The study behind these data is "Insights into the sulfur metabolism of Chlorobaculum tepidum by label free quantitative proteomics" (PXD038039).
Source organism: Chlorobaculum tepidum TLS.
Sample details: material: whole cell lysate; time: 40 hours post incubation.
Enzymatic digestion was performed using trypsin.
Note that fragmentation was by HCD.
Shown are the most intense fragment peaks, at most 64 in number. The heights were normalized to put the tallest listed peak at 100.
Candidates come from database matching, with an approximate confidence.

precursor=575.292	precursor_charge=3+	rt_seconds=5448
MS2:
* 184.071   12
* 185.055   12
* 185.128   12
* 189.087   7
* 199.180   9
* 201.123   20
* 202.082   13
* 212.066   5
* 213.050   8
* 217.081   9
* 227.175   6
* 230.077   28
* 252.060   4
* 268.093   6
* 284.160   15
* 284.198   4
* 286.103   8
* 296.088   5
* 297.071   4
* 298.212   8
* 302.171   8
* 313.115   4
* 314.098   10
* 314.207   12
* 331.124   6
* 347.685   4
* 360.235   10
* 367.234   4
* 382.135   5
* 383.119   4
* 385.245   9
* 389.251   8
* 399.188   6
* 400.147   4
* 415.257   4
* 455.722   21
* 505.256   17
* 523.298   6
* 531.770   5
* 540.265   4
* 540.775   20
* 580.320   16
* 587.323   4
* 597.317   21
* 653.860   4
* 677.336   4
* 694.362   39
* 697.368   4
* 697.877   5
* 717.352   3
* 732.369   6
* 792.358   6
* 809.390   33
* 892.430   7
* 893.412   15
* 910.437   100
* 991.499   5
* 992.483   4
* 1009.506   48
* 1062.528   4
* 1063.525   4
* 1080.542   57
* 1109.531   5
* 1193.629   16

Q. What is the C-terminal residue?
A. Arginine [R].

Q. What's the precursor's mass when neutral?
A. Computed: 1722.854 Da. Method: (m/z − 1.00728) × 3.

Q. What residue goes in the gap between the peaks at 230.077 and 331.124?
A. The peaks are 101.047 apart, matching threonine (T) with residue mass 101.048.

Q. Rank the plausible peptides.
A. NDTSLLAVTDNGYGKR
Est. probability: 99%

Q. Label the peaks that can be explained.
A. y_3 = 360.235 | y_4 = 523.298 | y_5 = 580.320 | y_6 = 694.362 | y_6^2+ = 347.685 | y_7 = 809.390 | y_8 = 910.437 | y_8^2+ = 455.722 | y_9 = 1009.506 | y_9^2+ = 505.256 | y_10 = 1080.542 | y_10^2+ = 540.775 | y_11 = 1193.629 | y_11^2+ = 597.317 | y_12^2+ = 653.860 | y_13^2+ = 697.368 | b_2 = 230.077 | b_3 = 331.124 | y_6-NH3 = 677.336 | y_7-NH3 = 792.358 | y_8-H2O = 892.430 | y_8-NH3 = 893.412 | y_9-H2O = 991.499 | y_9-NH3 = 992.483 | y_10-H2O = 1062.528 | y_10-NH3 = 1063.525 | y_10-H2O^2+ = 531.770 | b_2-H2O = 212.066 | b_2-NH3 = 213.050 | b_3-H2O = 313.115 | b_3-NH3 = 314.098 | b_4-H2O = 400.147 | a_2 = 202.082 | int. LA = 185.128 | int. TS = 189.087 | int. LL-CO = 199.180 | int. SL = 201.123 | int. DT = 217.081 | int. LL = 227.175 | int. TSL-H2O = 284.160 | int. LAV = 284.198 | int. LLA = 298.212 | int. TSL = 302.171 | int. SLL = 314.207 | int. SLLA = 385.245 | int. TSLL = 415.257

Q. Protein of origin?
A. DNA gyrase subunit A (gyrA, Q8KG27), residues 705 to 720.